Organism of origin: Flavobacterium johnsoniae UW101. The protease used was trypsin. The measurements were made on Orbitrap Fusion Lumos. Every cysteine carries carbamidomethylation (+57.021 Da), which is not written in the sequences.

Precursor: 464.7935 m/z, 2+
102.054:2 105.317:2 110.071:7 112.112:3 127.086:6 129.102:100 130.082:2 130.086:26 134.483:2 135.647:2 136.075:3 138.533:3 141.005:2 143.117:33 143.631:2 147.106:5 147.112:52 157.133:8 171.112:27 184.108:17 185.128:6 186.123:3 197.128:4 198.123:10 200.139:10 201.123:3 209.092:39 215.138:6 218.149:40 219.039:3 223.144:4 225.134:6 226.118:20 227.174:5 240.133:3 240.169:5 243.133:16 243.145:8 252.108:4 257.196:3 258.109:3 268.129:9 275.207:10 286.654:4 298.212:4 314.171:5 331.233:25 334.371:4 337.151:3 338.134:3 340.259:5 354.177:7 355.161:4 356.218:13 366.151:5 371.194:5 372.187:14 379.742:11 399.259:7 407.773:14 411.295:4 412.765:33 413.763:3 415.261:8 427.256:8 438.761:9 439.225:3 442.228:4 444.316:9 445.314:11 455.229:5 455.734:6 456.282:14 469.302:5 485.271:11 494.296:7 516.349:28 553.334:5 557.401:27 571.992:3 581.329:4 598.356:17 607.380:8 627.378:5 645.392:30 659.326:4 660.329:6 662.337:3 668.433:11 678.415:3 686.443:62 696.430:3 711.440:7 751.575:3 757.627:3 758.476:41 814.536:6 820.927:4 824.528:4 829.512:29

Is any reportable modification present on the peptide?
None to report.

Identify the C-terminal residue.
K, lysine.

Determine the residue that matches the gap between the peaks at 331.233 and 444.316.
A residue mass of 113.084, that of leucine or isoleucine (L/I), matches the observed gap of 113.083.

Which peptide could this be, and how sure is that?
NKELILAK (0.99)

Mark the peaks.
imm. E 102.054
y1-H2O 129.102
y1-NH3 130.086
y1 147.112
y2-H2O 200.139
y2-NH3 201.123
y2 218.149
b2-H2O 225.134
b2-NH3 226.118
b2 243.145
int(ILA) 298.212
y3 331.233
int(LIL) 340.259
b3-H2O 354.177
b3-NH3 355.161
int(ELI) 356.218
b3 372.187
y7-NH3 2+ 399.259
y7 2+ 407.773
int(LILA) 411.295
y4 444.316
precursor-NH3 2+ 456.282
int(ELIL) 469.302
b4 485.271
y5 557.401
b5-NH3 581.329
b5 598.356
y6-H2O 668.433
y6 686.443
b6 711.440
y7 814.536
Further peaks fit a co-eluting peptide: VALEAGLKK/2 at m/z 464.79, with b2 171.112, y2 275.207, y4 445.314, y5 516.349, y6 645.392, y7 758.476, y8 829.512